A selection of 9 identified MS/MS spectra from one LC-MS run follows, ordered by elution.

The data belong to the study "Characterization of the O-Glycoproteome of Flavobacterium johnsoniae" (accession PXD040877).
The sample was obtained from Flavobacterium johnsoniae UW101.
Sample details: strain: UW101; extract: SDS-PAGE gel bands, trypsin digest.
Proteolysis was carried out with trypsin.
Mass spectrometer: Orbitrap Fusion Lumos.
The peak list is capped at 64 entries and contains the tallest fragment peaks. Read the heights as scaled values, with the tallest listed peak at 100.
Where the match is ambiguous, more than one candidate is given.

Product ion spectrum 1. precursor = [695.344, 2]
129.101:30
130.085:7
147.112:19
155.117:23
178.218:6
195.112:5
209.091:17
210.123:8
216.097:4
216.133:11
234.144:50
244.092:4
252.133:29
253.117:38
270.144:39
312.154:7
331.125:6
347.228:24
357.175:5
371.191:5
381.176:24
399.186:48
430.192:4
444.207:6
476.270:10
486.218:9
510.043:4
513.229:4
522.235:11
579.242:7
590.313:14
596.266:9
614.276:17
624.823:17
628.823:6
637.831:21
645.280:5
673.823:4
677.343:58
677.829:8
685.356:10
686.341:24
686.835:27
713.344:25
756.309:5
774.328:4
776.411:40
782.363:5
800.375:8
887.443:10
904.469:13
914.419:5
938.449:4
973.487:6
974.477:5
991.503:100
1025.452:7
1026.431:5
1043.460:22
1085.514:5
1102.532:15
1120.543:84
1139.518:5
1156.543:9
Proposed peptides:
1. (+26.02)-DKESQVSNELSK (0.90)
Modified residues: an acetaldehyde adduct on the N-terminus
Calculated mass: 1388.6783 Da
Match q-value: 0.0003
Source protein: Ribonuclease Y (rny, A5FNQ7)
Order taken from the database: none
Annotated peaks: 129.101 [y1-H2O]; 130.085 [y1-NH3]; 147.112 [y1]; 216.097 [int SQ]; 216.133 [y2-H2O]; 234.144 [y2]; 244.092 [int NE]; 252.133 [b2-H2O]; 253.117 [b2-NH3]; 270.144 [b2]; 331.125 [int SNE]; 347.228 [y3]; 357.175 [b6²⁺]; 371.191 [a3]; 381.176 [b3-H2O]; 399.186 [b3]; 430.192 [int VSNE]; 444.207 [int ESQV]; 476.270 [y4]; 486.218 [b4]; 513.229 [b9-H2O²⁺]; 522.235 [b9²⁺]; 590.313 [y5]; 596.266 [b5-H2O]; 614.276 [b5]; 624.823 [y11²⁺]; 677.343 [y6]; 686.341 [parent-H2O²⁺]; 686.835 [parent-NH3²⁺]; 713.344 [b6]; 776.411 [y7]; 782.363 [b7-H2O]; 800.375 [b7]; 887.443 [y8-NH3]; 904.469 [y8]; 914.419 [b8]; 973.487 [y9-H2O]; 974.477 [y9-NH3]; 991.503 [y9]; 1025.452 [b9-H2O]; 1026.431 [b9-NH3]; 1043.460 [b9]; 1102.532 [y10-H2O]; 1120.543 [y10]; 1139.518 [b10-NH3]; 1156.543 [b10]

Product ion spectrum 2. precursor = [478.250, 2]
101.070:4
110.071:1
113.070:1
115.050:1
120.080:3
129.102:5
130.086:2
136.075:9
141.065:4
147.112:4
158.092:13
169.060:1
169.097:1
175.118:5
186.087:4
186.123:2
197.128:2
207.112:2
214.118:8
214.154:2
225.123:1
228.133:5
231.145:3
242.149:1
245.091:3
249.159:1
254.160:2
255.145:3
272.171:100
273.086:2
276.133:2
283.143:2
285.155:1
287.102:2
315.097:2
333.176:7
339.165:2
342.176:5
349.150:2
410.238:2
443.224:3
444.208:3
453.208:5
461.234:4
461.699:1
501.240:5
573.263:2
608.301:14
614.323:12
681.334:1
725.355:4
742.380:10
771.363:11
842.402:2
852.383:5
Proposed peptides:
1. GGVQINDPR (0.99)
Modified residues: none
Calculated mass: 954.4883 Da
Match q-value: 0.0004
Source protein: RagB/SusD domain protein (Fjoh_4815, A5FAF6)
Cleavage: one end was not made by the enzyme
Order taken from the database: N6-D7
Annotated peaks: 101.070 [immonium Q]; 115.050 [b2]; 158.092 [y1-NH3]; 175.118 [y1]; 186.123 [a3]; 214.118 [b3]; 214.154 [int QI-CO]; 228.133 [int VQ]; 242.149 [int QI]; 254.160 [y2-H2O]; 255.145 [y2-NH3]; 272.171 [y2]; 285.155 [int GVQ]; 342.176 [b4]; 501.240 [y4]; 614.323 [y5]; 725.355 [y6-NH3]; 742.380 [y6]

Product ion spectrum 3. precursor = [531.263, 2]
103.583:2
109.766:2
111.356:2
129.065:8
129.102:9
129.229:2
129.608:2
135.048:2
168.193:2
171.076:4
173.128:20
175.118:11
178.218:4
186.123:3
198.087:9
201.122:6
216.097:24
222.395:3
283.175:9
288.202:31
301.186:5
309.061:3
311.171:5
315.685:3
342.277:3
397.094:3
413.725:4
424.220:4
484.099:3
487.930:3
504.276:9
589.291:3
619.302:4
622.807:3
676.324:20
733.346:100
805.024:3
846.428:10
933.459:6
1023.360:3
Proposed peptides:
1. GASLGGDTDLR (0.99)
Modified residues: none
Calculated mass: 1060.5149 Da
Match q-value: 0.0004
Source protein: Metallophosphoesterase (Fjoh_4929, A5FA43)
Cleavage: one end was not made by the enzyme
Order taken from the database: G1-A2, T8-D9
Annotated peaks: 129.065 [b2]; 173.128 [int SL-CO]; 175.118 [y1]; 198.087 [b3-H2O]; 201.122 [int SL]; 216.097 [b3]; 288.202 [y2]; 311.171 [b4-H2O]; 504.276 [y4]; 619.302 [y5]; 676.324 [y6]; 733.346 [y7]; 846.428 [y8]; 933.459 [y9]

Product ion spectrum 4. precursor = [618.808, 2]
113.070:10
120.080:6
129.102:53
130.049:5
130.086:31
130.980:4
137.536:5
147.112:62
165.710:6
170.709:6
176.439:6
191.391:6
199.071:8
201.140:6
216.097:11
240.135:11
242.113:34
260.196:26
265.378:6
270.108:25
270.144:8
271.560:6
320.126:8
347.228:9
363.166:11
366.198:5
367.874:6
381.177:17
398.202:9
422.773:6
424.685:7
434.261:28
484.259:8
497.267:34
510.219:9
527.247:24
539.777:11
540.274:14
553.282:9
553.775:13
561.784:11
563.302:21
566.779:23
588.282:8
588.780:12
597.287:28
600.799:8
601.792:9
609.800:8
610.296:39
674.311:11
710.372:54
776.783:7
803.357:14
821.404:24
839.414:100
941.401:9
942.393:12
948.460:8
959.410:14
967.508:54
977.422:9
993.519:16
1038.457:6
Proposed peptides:
1. (+26.02)-NEKEFESSLK (0.85)
Modified residues: an acetaldehyde adduct on the N-terminus
Calculated mass: 1235.6034 Da
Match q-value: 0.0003
Source protein: Sec translocon accessory complex subunit YajC (Fjoh_2203, A5FHU0)
Order taken from the database: N1-E2
Annotated peaks: 113.070 [a1]; 120.080 [immonium F]; 129.102 [y1-H2O]; 130.086 [y1-NH3]; 147.112 [y1]; 242.113 [a2]; 260.196 [y2]; 270.108 [b2]; 347.228 [y3]; 381.177 [b3-NH3]; 398.202 [b3]; 434.261 [y4]; 484.259 [y8²⁺]; 510.219 [b4-NH3]; 527.247 [b4]; 539.777 [y9-H2O²⁺]; 540.274 [y9-H2O²⁺ iso1]; 563.302 [y5]; 609.800 [parent-H2O²⁺]; 610.296 [parent-NH3²⁺]; 674.311 [b5]; 710.372 [y6]; 803.357 [b6]; 821.404 [y7-H2O]; 839.414 [y7]; 959.410 [b8-H2O]; 967.508 [y8]; 977.422 [b8]

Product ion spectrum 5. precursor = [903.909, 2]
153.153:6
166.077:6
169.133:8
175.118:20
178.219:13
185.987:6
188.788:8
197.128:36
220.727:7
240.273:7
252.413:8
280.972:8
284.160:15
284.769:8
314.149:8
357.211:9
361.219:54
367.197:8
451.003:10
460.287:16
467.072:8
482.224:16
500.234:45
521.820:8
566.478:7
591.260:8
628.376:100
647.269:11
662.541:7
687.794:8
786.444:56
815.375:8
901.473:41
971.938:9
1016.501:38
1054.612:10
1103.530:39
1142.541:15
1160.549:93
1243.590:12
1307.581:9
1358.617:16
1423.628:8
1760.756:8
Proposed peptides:
1. (+26.02)-LGSTDM(+15.99)GSDDGTPAVSVR (0.85)
Modified residues: an acetaldehyde adduct on the N-terminus and oxidation on M6
Calculated mass: 1805.8102 Da
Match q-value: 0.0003
Source protein: DNA topoisomerase (ATP-hydrolyzing) (Fjoh_2473, A5FH12)
Order taken from the database: L1-G2, T4-D5, G11-T12, P13-A14, S16-V17
Annotated peaks: 169.133 [a2]; 175.118 [y1]; 197.128 [b2]; 284.160 [b3]; 357.211 [int AVSV]; 361.219 [y3]; 367.197 [b4-H2O]; 460.287 [y4]; 482.224 [b5-H2O]; 500.234 [b5]; 628.376 [y6]; 647.269 [b6]; 786.444 [y8]; 901.473 [y9]; 1016.501 [y10]; 1103.530 [y11]; 1142.541 [y12-H2O]; 1160.549 [y12]; 1243.590 [y13-CH4SO]; 1307.581 [y13]; 1358.617 [y14-CH4SO]

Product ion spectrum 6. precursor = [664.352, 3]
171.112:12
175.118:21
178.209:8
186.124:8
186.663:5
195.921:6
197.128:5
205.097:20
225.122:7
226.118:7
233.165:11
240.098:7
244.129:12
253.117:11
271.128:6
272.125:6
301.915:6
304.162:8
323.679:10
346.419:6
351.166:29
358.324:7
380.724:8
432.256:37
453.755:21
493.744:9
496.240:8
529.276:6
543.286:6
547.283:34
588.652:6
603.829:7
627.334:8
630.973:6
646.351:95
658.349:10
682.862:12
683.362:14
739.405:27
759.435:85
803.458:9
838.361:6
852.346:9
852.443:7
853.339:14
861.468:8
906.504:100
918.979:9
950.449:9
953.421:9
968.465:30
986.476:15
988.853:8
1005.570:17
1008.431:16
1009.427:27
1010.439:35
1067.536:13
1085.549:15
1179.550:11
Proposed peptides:
1. (+42.01)-LDDKLGTSNVFIVDKER (0.85)
Modified residues: acetylation on the N-terminus
Calculated mass: 1990.0371 Da
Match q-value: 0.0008
Source protein: Uncharacterized protein (Fjoh_1662, A5FJB9)
Order taken from the database: L1-D2, G6-T7, S8-N9
Annotated peaks: 171.112 [int LG]; 175.118 [y1]; 244.129 [int DK]; 253.117 [b2-H2O]; 271.128 [b2]; 304.162 [y2]; 323.679 [y5²⁺]; 432.256 [y3]; 453.755 [y7²⁺]; 493.744 [b9²⁺]; 496.240 [b4-H2O]; 529.276 [y4-H2O]; 547.283 [y4]; 603.829 [y10²⁺]; 627.334 [b5]; 646.351 [y5]; 658.349 [parent-H2O³⁺]; 682.862 [y12²⁺]; 683.362 [y12²⁺ iso1]; 739.405 [y13²⁺]; 759.435 [y6]; 803.458 [y14²⁺]; 852.443 [y15-NH3²⁺]; 906.504 [y7]; 968.465 [b9-H2O]; 986.476 [b9]; 1005.570 [y8]; 1067.536 [b10-H2O]; 1085.549 [b10]

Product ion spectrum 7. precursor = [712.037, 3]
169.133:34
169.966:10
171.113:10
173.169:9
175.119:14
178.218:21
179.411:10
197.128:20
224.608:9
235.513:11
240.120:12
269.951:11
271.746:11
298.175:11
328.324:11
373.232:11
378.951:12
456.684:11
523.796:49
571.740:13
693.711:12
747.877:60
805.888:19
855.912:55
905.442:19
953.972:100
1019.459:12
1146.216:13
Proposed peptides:
1. KVPVTN(+0.98)GFEDLRGLNFGNR (0.90)
Modified residues: deamidation on N6
Calculated mass: 2133.0967 Da
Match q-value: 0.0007
Source protein: Vitamin K epoxide reductase domain-containing protein (Fjoh_1294, A5FKE9)
Order taken from the database: K1-V2, T5-N6, G7-D10, L11-N18
Annotated peaks: 169.133 [int VP-CO]; 171.113 [int GL]; 175.119 [y1]; 197.128 [int VP]; 298.175 [int PVT]; 523.796 [y9²⁺]; 747.877 [y13²⁺]; 855.912 [y15²⁺]; 905.442 [y16²⁺]; 953.972 [y17²⁺]

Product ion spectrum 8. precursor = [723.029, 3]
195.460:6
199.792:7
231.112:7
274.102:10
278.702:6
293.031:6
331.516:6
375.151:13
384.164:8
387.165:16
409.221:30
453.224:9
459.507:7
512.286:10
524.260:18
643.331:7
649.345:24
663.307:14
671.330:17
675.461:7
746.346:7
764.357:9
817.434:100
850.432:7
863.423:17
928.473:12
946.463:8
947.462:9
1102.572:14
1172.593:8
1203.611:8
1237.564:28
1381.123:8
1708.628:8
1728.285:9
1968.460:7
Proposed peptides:
1. N(+0.98)GNTKFTVTTGDIPAHFAFK (0.85)
Modified residues: deamidation on N1
Calculated mass: 2166.0746 Da
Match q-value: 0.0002
Source protein: Hypothetical lipoprotein (Fjoh_1874, A5FIR7)
Order taken from the database: N1-F6, G11-D12, P14-A15, F17-K20
Annotated peaks: 274.102 [int TGD]; 375.151 [int TTGD]; 409.221 [y7²⁺]; 453.224 [int PAHF]; 512.286 [y4]; 524.260 [b10-H2O²⁺]; 649.345 [y5]; 663.307 [b6]; 671.330 [int PAHFAF]; 746.346 [b7-H2O]; 764.357 [b7]; 817.434 [y7]; 863.423 [b8]; 946.463 [b9-H2O]; 947.462 [b9-H2O iso1]; 1102.572 [y10]; 1203.611 [y11]; 1237.564 [b12]

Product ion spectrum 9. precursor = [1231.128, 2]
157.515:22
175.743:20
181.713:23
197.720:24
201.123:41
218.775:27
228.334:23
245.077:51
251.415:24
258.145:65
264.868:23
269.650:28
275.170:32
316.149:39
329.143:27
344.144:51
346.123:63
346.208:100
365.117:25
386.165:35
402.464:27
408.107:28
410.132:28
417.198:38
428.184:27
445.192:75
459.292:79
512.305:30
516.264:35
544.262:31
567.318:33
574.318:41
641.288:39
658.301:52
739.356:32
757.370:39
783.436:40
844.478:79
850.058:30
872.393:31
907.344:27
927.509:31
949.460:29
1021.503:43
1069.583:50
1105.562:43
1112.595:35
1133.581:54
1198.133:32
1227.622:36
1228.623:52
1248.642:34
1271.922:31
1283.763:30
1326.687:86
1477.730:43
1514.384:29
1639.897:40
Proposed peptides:
1. VTDEVNVDNKLVLADLM(+15.99)DLAQK selected as M+2 (0.85)
Modified residues: oxidation on M17
Calculated mass: 2458.2625 Da
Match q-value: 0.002
Source protein: Outer membrane efflux protein (Fjoh_2941, A5FFR0)
Order taken from the database: V1-T2, N9-L11, L13-A14, D15-M17, Q21-K22
Annotated peaks: 201.123 [b2]; 258.145 [y2-NH3]; 275.170 [y2]; 316.149 [b3]; 329.143 [int NVD]; 344.144 [int DEV]; 346.123 [int TDE]; 346.208 [y3]; 417.198 [a4]; 445.192 [b4]; 459.292 [y4]; 516.264 [a5]; 544.262 [b5]; 574.318 [y5]; 658.301 [b6]; 739.356 [b7-H2O]; 757.370 [b7]; 872.393 [b8]; 949.460 [y8]; 1069.583 [y10-CH4SO]; 1133.581 [y10]; 1198.133 [parent-CH4SO²⁺]; 1227.622 [b11]; 1228.623 [b11 iso1]; 1326.687 [b12]